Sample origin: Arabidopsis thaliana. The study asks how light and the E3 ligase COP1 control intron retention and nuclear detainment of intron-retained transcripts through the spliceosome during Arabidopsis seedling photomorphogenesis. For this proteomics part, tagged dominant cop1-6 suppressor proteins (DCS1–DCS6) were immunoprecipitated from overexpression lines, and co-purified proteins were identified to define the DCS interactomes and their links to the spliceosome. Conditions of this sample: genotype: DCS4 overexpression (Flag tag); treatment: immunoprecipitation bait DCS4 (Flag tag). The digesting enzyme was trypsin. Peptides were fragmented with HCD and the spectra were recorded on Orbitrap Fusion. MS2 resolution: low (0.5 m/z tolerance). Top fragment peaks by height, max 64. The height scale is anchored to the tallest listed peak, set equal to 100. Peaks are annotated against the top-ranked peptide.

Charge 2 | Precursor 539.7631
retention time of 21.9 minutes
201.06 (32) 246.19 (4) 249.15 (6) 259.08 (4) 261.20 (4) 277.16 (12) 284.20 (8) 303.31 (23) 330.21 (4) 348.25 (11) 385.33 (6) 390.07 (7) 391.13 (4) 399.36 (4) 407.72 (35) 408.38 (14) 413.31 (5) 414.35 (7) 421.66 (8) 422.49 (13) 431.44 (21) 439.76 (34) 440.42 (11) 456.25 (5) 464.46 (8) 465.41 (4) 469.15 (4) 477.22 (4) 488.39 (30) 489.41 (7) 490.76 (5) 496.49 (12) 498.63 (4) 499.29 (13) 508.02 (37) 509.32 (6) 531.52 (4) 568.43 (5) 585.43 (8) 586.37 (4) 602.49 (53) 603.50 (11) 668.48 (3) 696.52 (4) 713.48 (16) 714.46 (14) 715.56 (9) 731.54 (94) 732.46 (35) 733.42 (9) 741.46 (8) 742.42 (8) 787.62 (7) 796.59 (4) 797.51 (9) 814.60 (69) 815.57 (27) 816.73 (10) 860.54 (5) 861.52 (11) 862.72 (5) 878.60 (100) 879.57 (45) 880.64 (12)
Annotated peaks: 246.19: y2, 303.31: y3, 330.21: b3-H2O, 348.25: b3, 413.31: y4-H2O, 414.35: y4-NH3, 431.44: y4, 439.76: y8^2+, 477.22: b4, 488.39: y5, 489.41: y5 isotope, 496.49: y9^2+, 585.43: y6-NH3, 586.37: y6-NH3 isotope, 602.49: y6, 603.50: y6 isotope, 713.48: y7-H2O, 731.54: y7, 732.46: y7 isotope, 860.54: y8-H2O, 861.52: y8-NH3, 878.60: y8, 879.57: y8 isotope
Peptide: SLM[+15.9949]ENGQGVK (99%)
Formula: C43H75N13O17S | Precursor mass error: -0.8 ppm | Matched intensity: 54% | Bonds covered: 8 of 9 | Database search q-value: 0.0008 | Measured neutral mass: 1077.512 Da